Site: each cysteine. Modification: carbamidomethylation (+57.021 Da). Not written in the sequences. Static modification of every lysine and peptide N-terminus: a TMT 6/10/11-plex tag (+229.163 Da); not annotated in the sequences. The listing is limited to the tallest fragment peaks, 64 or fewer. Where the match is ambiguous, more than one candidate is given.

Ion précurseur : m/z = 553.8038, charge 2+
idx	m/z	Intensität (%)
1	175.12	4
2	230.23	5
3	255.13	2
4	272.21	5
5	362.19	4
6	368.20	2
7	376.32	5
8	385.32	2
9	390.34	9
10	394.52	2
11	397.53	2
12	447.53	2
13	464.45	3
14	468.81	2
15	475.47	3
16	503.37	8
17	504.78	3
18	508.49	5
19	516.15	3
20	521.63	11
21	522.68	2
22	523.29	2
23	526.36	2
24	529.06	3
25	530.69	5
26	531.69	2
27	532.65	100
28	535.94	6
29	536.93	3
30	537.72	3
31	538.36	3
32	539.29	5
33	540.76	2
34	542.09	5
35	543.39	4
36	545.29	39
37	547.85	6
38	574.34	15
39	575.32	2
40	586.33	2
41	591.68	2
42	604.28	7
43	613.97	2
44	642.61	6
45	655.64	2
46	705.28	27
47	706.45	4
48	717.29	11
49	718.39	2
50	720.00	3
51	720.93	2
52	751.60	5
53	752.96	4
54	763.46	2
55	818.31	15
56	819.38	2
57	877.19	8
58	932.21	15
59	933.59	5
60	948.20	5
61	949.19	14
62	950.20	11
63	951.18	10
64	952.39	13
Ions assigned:
| m/z | ion |
|---|---|
| 175.12 | y1 |
| 604.28 | y5 |
| 717.29 | y6 |
| 390.34 | b1 |
| 503.37 | b2 |
| 574.34 | b3 |
| 705.28 | b4 |
| 818.31 | b5 |
| 932.21 | b6 |
| 516.15 | y4-NH3 |
| 362.19 | a1 |
| 575.32 | b3 isotope |
| 706.45 | b4 isotope |
| 718.39 | y6 isotope |
| 819.38 | b5 isotope |
Suggested sequence: CLAMINR
Confidence in the match: 99%
Formula: C43[13C]4H84N13[15N]O12S2
Theoretical neutral mass: 1105.5939 Da
Precursor error: -0.8 ppm
Cleavages seen: 6 of 6
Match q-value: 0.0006
Protein: Elongator complex protein 2 (ELP2, Q6IA86)
Taxon: Homo sapiens
Observed mass: 1105.593 Da
Order not fixed by the main ion series: none

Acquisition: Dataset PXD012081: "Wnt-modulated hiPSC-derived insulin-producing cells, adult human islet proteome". The origin of the sample is Homo sapiens. The sample: run type: fraction series; material: hiPSC-derived pancreatic endocrine cells and adult pancreatic islets (mixed in TMT pool); extract: basic pH reversed-phase peptide fraction. Enzyme used for proteolysis: trypsin. Peptides were fragmented with CID and the spectra were recorded on Orbitrap Fusion. Fragment tolerance: 0.5 m/z.